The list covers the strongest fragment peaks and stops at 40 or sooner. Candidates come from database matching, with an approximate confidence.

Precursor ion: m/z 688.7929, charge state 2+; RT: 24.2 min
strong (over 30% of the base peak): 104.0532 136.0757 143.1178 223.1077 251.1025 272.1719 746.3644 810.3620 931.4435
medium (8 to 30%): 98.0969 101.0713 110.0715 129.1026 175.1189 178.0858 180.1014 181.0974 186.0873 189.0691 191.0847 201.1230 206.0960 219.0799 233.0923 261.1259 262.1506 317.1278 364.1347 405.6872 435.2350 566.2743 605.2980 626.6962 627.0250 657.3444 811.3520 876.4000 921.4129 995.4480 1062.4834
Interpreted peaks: 175.1189 is y1 +R | 272.1719 is y2 +P | 435.2350 is y3 +Y | 566.2743 is y4 +M | 810.3620 is y6 +PM(ox) | 405.6872 is y6^2 | 995.4480 is y8 +GQ | 251.1025 is b2 +YS | 746.3644 is y6-CH4SO | 931.4435 is y8-CH4SO | 1062.4834 is y9-CH4SO | 233.0923 is b2-H2O | 364.1347 is b3-H2O | 223.1077 is a2 | 186.0873 is internal GQ | 189.0691 is internal MG | 191.0847 is internal SM-CO | 219.0799 is internal SM | 317.1278 is internal MGQ | 101.0713 is immonium Q | 104.0532 is immonium M | 136.0757 is immonium Y
Ranking:
1) YSMGQPM(ox)MYPR, probability 95%
PTMs: oxidation on M7
Theoretical neutral mass: 1375.5723 Da
Bonds covered: 7 of 10

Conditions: Digestion: trypsin. What were the spectra measured on? Q Exactive.